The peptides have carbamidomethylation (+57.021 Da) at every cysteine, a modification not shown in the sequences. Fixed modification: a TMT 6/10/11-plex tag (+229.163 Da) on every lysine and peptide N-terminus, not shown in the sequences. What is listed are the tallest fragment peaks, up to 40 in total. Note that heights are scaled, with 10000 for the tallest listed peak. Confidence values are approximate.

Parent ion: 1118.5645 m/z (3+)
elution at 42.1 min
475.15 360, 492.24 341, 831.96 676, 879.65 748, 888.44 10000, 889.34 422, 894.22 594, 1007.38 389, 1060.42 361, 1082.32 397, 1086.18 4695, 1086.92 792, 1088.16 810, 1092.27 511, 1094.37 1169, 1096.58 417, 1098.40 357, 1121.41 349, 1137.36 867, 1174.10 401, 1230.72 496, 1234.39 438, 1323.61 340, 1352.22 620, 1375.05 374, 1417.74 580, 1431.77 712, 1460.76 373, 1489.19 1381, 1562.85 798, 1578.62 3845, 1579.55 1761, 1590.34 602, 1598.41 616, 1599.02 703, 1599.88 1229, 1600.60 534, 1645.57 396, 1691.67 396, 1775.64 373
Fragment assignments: 492.24 [y4] | 1137.36 [y9] | 831.96 [y14^2+] | 1775.64 [y15] | 888.44 [y15^2+] | 1060.42 [y19^2+] | 1174.10 [y21^2+] | 1323.61 [y24^2+] | 1352.22 [y25^2+] | 1460.76 [y27^2+] | 1489.19 [y28^2+] | 894.22 [b7] | 1007.38 [b8] | 1121.41 [b9] | 1234.39 [b10] | 1578.62 [b14] | 1691.67 [b15] | 1375.05 [b24^2+] | 1431.77 [b25^2+] | 1590.34 [b28^2+] | 475.15 [y4-NH3] | 1645.57 [y14-NH3] | 1579.55 [b14 iso1]
Top candidate: FGGCGSVLNIASADLPNTGRPFQCIPGYR (confidence 99%)
PTMs: only the fixed ones | Calculated monoisotopic mass: 3352.6648 Da | Error: +2.1 ppm | Share of listed intensity explained: 63% | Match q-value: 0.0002 | Source protein: tRNA-specific adenosine deaminase 2 (ADAT2, Q7Z6V5) | Location: 131-159 | Residues the ladder does not order: G3-C4, S6-V7, A11-D14, P16-R20, P21-C24, P26-Y28

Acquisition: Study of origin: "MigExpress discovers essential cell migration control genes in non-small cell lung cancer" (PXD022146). The sample was sourced from Homo sapiens. Sample conditions: material: cultured cells (cell lysate); medium: RPMI with 10% FBS. Digestion enzyme: trypsin. Tandem mass spectra were obtained on Orbitrap Fusion Lumos by means of CID fragmentation. Fragment m/z values are accurate only to about 0.5.